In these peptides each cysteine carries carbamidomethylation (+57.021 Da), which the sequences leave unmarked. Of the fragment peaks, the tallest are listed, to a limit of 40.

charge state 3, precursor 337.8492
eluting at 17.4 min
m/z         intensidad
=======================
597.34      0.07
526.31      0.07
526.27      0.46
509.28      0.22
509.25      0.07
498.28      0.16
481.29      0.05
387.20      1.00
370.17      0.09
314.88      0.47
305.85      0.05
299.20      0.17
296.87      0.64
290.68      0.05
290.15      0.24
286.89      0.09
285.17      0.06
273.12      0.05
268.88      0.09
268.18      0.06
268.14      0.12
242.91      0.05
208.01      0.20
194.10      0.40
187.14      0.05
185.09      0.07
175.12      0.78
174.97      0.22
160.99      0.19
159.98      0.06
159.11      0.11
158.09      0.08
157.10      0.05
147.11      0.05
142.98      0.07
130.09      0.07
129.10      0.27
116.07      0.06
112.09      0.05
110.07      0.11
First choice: QRPSGVPDR
Confidence: 99%
PTMs: none
Molecular formula: C41H70N16O14
Calculated monoisotopic mass: 1010.5257 Da
Share of listed intensity explained: 55%
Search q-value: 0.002
Peptide ends: one end was not made by the enzyme
Marked peaks: [(112.09, "imm. R-NH3"), (129.10, "int GV-CO"), (157.10, "int GV"), (158.09, "y1-NH3"), (175.12, "y1"), (185.09, "int PS"), (194.10, "y3(2+)"), (268.14, "b2-NH3"), (273.12, "y2-NH3"), (285.17, "b2"), (290.15, "y2"), (370.17, "y3-NH3"), (387.20, "y3"), (498.28, "a5"), (509.25, "b5-NH3"), (526.27, "b5")]

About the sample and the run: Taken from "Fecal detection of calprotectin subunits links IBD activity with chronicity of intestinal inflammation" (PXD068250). Origin (species): Homo sapiens. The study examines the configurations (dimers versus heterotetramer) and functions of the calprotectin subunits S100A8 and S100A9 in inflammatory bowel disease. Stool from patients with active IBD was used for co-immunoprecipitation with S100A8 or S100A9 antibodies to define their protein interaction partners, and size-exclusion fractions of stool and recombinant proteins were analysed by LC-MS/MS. The proteins had been digested by trypsin. Spectra from Orbitrap Eclipse, fragmentation method HCD.